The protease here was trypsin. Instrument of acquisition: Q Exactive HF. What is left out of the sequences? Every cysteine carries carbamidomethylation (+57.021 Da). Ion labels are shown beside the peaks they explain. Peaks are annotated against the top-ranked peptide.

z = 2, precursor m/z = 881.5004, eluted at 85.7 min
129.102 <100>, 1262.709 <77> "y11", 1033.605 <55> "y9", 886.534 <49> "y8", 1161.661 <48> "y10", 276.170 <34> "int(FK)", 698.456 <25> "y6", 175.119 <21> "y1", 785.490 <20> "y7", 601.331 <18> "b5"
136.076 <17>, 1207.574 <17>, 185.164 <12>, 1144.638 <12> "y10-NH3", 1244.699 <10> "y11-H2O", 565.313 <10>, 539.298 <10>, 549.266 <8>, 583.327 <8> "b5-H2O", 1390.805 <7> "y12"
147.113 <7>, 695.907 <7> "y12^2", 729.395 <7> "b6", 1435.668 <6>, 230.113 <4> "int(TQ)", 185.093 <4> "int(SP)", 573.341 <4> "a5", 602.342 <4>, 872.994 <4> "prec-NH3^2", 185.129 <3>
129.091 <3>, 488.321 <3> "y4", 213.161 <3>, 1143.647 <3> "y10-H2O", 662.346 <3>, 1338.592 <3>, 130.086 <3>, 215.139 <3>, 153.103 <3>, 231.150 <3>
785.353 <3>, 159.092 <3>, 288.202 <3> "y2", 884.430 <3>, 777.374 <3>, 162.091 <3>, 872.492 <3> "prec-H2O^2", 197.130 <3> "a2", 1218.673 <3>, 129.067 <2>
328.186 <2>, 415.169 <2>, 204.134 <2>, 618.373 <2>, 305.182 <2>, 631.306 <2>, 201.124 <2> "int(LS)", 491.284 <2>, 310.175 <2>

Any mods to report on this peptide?
Yes, list cyclisation to pyroglutamate on the N-terminus.

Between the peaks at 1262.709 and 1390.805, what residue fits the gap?
Observed difference: 128.096. Matching residue: lysine (K). Residue mass: 128.095.

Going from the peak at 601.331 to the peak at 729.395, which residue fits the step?
With a residue mass of 128.059, glutamine (Q) matches the gap of 128.064.

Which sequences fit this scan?
[Gln->pyro-Glu]-QIFKTQFTSPLSLIR
Certainty: 99%

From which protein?
Vitellogenin domain-containing protein (DPMN_192633, A0A9D4BFA6), residues 216 to 230.

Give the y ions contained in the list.
y1, y2, y4, y6, y7, y8, y9, y10, y11 and y12.

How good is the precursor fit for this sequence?
Calc. m/z 881.4985, error +2.1 ppm.

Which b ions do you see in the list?
b5 and b6.